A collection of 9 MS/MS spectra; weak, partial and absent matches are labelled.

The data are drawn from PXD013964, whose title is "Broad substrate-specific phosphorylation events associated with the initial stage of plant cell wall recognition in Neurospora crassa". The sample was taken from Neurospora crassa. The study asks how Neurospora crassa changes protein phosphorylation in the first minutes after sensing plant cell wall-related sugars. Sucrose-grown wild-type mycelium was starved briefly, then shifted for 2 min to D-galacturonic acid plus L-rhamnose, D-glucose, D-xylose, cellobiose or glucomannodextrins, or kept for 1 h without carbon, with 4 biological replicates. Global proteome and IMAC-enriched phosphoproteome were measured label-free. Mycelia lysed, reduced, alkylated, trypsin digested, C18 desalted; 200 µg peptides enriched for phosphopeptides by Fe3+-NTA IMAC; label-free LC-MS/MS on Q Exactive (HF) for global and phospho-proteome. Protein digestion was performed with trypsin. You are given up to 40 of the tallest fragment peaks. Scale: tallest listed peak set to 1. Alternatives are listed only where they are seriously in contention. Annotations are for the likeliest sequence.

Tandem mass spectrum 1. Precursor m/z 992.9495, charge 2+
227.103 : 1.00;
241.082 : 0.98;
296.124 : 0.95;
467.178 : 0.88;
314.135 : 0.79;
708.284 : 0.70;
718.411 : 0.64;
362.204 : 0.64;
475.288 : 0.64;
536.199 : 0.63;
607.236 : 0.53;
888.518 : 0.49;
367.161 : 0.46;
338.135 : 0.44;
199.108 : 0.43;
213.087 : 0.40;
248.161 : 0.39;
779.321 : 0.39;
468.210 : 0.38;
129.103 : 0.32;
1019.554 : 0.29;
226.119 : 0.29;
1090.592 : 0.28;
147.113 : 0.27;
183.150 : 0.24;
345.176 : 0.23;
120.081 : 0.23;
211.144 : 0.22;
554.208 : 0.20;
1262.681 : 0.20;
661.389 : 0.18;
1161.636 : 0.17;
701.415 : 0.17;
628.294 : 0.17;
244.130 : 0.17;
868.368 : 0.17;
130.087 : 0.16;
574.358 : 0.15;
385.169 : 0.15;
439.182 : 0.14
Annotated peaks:
ion	m/z
y1	147.113
y2	248.161
y3	362.204
y4	475.288
y5	574.358
y6	661.389
y7	718.411
y9	888.518
y10	1019.554
y11	1090.592
y12	1161.636
y13	1262.681
y1-H2O	129.103
y1-NH3	130.087
y3-NH3	345.176
b2-H3PO4	241.082
b3-H3PO4	338.135
b4-H3PO4	467.178
b5-H3PO4	554.208
b9-H3PO4	868.368
int. EP-CO	199.108
int. ATA-H2O	226.119
int. EP	227.103
int. ATA	244.130
int. PES-H2O	296.124
int. PES	314.135
Best match: [+42.0106]-S[+79.9663]EPESATAAMGIGSVLNTK, probability 0.98
Mass error: -0.8 ppm; Bonds covered: 12 of 18; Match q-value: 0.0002; Taxon: Neurospora crassa

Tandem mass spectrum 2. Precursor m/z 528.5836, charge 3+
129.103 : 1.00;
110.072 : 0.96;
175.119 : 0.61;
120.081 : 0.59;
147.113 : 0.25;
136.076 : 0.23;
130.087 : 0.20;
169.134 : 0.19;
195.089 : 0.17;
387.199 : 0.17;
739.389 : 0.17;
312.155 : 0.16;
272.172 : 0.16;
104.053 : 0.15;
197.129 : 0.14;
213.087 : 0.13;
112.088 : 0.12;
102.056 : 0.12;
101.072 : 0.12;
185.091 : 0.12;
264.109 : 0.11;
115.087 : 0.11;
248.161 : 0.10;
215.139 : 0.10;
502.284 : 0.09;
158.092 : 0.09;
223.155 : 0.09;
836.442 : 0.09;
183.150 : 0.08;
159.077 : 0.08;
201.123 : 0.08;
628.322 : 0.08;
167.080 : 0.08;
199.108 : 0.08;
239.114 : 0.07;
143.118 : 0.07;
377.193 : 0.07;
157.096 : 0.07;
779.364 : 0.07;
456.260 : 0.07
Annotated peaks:
ion	m/z
y1	147.113
y4	456.260
y6	739.389
y7	836.442
b2	195.089
y1-H2O	129.103
y1-NH3	130.087
y2-NH3	201.123
b3-H2O	264.109
b4-H2O	377.193
H immonium	110.072
Best match: GHSLSVS[+79.9663]PPWHTAK, probability 0.60; GHS[+79.9663]LSVSPPWHTAK, probability 0.20; GHSLS[+79.9663]VSPPWHTAK, probability 0.05
Taxon: Neurospora crassa

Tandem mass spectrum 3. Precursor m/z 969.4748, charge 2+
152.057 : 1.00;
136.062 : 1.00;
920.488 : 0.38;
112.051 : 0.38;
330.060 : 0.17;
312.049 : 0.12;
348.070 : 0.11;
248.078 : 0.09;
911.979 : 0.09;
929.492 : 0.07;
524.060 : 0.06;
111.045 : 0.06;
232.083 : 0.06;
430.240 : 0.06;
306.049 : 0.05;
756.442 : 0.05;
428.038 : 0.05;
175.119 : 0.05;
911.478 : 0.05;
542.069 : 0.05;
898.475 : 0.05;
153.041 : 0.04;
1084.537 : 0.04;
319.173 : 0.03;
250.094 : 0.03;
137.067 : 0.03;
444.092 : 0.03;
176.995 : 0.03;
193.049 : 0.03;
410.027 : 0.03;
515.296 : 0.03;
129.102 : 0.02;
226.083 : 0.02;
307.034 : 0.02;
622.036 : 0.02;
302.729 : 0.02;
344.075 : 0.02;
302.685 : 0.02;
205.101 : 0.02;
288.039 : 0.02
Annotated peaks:
ion	m/z
y1	175.119
y4	430.240
y7	756.442
b5	515.296
b12-H3PO4	1084.537
precursor-H3PO4(2+)	920.488
Best match: RTSAVPSSTGAS[+79.9663]PTKPSAR, probability 0.30; RTSAVPS[+79.9663]STGASPTKPSAR, probability 0.10; RTSAVPSS[+79.9663]TGASPTKPSAR, probability 0.10; RTSAVPSST[+79.9663]GASPTKPSAR, probability 0.05; something unlisted, probability 0.45

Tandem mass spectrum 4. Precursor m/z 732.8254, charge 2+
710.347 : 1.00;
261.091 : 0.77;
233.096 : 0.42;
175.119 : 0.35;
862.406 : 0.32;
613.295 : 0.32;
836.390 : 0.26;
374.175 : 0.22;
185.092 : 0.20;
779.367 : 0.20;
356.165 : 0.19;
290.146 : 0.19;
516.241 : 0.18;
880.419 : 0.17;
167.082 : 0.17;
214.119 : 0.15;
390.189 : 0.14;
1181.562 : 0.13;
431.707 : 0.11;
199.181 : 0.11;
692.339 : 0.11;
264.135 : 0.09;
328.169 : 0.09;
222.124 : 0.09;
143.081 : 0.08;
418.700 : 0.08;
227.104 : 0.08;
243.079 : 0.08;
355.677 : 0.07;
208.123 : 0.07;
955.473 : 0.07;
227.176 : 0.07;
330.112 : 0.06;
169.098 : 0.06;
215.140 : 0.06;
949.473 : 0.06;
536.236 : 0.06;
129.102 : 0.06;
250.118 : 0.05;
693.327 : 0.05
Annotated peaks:
ion	m/z
y1	175.119
y2	290.146
y4	516.241
y5	613.295
y6	710.347
y6(2+)	355.677
b2	261.091
b3	374.175
y6-H2O	692.339
y6-NH3	693.327
y7-H3PO4	779.367
y7-H3PO4(2+)	390.189
y8-H3PO4	880.419
b2-H2O	243.079
b3-H2O	356.165
a2	233.096
int. LL-CO	199.181
int. LT	215.140
int. PE	227.104
int. LL	227.176
int. PPPED	536.236
Best match: EMLLTS[+79.9663]PPPEDR, probability 0.99
Mass error: -0.3 ppm; Bonds covered: 7 of 11; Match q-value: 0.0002; Taxon: Neurospora crassa

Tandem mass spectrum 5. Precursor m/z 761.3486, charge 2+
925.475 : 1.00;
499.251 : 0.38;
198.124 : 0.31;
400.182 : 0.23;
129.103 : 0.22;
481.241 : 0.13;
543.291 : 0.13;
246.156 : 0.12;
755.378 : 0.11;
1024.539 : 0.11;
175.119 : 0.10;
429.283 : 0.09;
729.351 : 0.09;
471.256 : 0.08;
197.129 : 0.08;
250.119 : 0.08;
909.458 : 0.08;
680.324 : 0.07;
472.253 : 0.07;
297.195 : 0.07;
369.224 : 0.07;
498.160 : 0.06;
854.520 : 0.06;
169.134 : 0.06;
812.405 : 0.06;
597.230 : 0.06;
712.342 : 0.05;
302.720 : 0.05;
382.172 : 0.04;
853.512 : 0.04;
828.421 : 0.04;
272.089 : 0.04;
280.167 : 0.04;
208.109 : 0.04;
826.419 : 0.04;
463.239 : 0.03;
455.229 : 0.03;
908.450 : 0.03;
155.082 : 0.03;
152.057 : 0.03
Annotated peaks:
ion	m/z
y1	175.119
y2	246.156
y4	472.253
y5	543.291
y7	729.351
y8	828.421
y9	925.475
y9(2+)	463.239
y10	1024.539
b4	498.160
b5	597.230
y4-NH3	455.229
y9-NH3	908.450
b3-H3PO4	272.089
b4-H3PO4	400.182
b5-H3PO4	499.251
int. VP-CO	169.134
int. VP	197.129
Best match: S[+79.9663]DSKVPVGEAPEAR, probability 0.70; SDS[+79.9663]KVPVGEAPEAR, probability 0.30
Taxon: Neurospora crassa

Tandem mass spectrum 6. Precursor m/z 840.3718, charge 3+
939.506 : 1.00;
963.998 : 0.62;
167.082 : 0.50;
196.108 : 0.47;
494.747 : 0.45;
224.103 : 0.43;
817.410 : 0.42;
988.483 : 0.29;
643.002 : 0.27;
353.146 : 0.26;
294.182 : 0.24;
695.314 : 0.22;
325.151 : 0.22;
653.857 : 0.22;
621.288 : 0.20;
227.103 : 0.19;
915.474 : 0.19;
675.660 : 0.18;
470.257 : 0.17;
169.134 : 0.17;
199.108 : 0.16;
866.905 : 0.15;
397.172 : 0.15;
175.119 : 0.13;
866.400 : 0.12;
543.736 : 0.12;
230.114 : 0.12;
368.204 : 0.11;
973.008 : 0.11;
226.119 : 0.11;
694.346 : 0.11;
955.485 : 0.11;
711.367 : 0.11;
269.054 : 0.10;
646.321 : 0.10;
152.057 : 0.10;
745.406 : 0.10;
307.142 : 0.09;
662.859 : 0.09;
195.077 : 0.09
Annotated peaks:
ion	m/z
y1	175.119
y7	745.406
y9	939.506
y9(2+)	470.257
y15(2+)	866.400
b2	269.054
y12-H3PO4(2+)	653.857
y13-H3PO4(2+)	711.367
y15-H3PO4(2+)	817.410
y17-H3PO4(2+)	915.474
y18-H3PO4(2+)	963.998
b4-H3PO4	397.172
int. PPV	294.182
int. PPVPDD	621.288
y15(2+) M+1	866.905
Best match: TS[+79.9663]PEPPVPDDQRT[+79.9663]PPPPTFAGR, probability 0.80; T[+79.9663]SPEPPVPDDQRT[+79.9663]PPPPTFAGR, probability 0.10
Taxon: Neurospora crassa

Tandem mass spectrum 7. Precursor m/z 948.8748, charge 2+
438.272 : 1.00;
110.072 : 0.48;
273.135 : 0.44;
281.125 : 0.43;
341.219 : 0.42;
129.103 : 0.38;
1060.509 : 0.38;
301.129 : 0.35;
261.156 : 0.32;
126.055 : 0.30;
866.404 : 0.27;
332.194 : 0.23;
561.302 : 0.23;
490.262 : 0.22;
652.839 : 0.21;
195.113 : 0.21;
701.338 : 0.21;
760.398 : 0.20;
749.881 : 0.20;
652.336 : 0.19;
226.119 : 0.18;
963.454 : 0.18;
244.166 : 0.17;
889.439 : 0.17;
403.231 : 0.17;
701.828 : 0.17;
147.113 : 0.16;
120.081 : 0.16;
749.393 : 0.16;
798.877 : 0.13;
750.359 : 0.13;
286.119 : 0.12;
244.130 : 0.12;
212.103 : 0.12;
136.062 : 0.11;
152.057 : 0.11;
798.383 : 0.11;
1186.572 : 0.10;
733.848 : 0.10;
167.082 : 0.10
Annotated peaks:
ion	m/z
y1	147.113
y2	261.156
y3	332.194
y4	403.231
y5	490.262
y6	561.302
y8	760.398
y9	889.439
y1-H2O	129.103
y2-NH3	244.130
y12-H3PO4	1186.572
F immonium	120.081
Best match: FSS[+79.9663]PNS[+79.9663]DLEAQASAANK, probability 0.70; FS[+79.9663]SPNS[+79.9663]DLEAQASAANK, probability 0.20; FS[+79.9663]S[+79.9663]PNSDLEAQASAANK, probability 0.10
Taxon: Neurospora crassa

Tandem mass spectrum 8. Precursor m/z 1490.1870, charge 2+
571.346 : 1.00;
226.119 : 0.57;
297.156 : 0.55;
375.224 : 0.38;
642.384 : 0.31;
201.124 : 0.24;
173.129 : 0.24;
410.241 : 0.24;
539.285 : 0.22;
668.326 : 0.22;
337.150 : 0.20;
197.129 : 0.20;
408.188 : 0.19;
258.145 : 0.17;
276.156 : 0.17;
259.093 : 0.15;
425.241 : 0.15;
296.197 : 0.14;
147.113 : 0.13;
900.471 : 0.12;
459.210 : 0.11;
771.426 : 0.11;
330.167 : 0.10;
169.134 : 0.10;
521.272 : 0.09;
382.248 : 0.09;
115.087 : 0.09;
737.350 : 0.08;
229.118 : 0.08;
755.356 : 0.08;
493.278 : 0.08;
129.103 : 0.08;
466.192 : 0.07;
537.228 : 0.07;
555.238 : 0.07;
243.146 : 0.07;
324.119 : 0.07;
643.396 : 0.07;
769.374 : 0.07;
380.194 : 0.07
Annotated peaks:
ion	m/z
y1	147.113
y2	276.156
y3	375.224
y5	571.346
y6	642.384
y7	771.426
y8	900.471
b2	201.124
b3	330.167
b4	459.210
b7	755.356
y1-H2O	129.103
y2-H2O	258.145
b7-H2O	737.350
a2	173.129
int. PV-CO	169.134
int. PV	197.129
int. PQ	226.119
int. VE	229.118
int. EE	259.093
int. PVV	296.197
int. PQA	297.156
int. PQAL	410.241
int. PVVE	425.241
int. PQALE	539.285
int. PQALEE	668.326
Best match: TVEEPQALEETAAVETS[+79.9663]DVEEAPVVEK, probability 0.60; TVEEPQALEETAAVET[+79.9663]SDVEEAPVVEK, probability 0.30
Taxon: Neurospora crassa

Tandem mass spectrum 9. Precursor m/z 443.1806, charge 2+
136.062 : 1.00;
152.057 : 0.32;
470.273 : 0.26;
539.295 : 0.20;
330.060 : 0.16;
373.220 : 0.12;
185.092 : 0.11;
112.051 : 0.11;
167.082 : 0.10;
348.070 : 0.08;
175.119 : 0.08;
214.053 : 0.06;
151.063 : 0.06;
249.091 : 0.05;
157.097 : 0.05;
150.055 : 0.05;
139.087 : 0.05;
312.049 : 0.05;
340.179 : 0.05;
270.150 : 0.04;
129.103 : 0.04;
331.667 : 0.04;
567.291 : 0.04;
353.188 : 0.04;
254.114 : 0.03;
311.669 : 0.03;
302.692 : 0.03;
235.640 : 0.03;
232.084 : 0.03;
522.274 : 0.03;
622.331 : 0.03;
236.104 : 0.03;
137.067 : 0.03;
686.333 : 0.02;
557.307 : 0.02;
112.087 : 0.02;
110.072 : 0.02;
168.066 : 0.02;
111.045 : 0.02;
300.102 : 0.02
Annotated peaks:
ion	m/z
y1	175.119
y3	373.220
y4	470.273
y4(2+)	235.640
b2	249.091
y5-H3PO4	539.295
y5-H3PO4(2+)	270.150
y6-H3PO4	686.333
b2-CH4SO	185.092
R-NH3 immonium	112.087
Best match: TM[+15.9949]S[+79.9663]PPTR, probability 0.99
Mass error: +0.4 ppm; Bonds covered: 4 of 6; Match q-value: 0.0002; Taxon: Neurospora crassa